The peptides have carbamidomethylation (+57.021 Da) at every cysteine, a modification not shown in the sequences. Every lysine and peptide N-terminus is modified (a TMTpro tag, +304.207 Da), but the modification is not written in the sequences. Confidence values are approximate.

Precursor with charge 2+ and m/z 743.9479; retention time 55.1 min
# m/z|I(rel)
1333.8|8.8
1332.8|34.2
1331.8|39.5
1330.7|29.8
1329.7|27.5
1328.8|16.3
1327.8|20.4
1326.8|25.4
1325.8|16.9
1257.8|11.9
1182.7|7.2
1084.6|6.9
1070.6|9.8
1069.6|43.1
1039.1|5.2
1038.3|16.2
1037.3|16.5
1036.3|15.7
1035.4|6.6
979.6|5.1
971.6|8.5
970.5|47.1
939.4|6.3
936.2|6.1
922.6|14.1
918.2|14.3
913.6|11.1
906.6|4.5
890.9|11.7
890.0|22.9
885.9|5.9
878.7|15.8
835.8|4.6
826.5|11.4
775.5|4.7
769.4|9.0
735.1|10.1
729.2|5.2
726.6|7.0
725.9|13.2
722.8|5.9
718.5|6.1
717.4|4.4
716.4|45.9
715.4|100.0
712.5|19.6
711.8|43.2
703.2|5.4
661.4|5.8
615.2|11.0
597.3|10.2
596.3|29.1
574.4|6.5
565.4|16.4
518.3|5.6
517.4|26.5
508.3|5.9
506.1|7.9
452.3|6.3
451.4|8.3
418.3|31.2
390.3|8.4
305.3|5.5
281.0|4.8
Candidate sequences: {"LVGSGGFGGK": "99%"}
Mods: only the fixed ones
Monoisotopic mass: 1485.8801 Da
Error: +0.8 ppm
Bonds covered: 9 of 9
Species: Homo sapiens
Termini: one end was not made by the enzyme
Order taken from the database: none
Labelled peaks: 451.4 y1+ | 508.3 y2+ | 565.4 y3+ | 712.5 y4+ | 769.4 y5+ | 826.5 y6+ | 913.6 y7+ | 970.5 y8+ | 1069.6 y9+ | 418.3 b1+ | 517.4 b2+ | 574.4 b3+ | 661.4 b4+ | 718.5 b5+ | 775.5 b6+ | 922.6 b7+ | 979.6 b8+ | 390.3 a1+ | 735.1 parent-H2O++ | 518.3 b2+ isotope | 971.6 y8+ isotope | 1070.6 y9+ isotope

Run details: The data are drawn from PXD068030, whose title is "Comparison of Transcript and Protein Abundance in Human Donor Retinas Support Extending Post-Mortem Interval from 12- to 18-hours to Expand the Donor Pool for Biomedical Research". Organism: Homo sapiens. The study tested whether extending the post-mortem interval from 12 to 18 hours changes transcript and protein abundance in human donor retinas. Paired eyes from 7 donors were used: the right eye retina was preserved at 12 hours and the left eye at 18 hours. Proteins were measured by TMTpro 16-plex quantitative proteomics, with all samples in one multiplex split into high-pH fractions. Recorded for this sample: material: retina (macular punch inferior to fovea); mixed in multiplex: post-mortem interval 12 h and 18 h, 7 donors; fraction: high pH fraction 34% acetonitrile. Digestion protease: trypsin. Peptides were fragmented with CID and the spectra were recorded on Orbitrap Eclipse. Expect fragment mass errors of up to 0.5 m/z.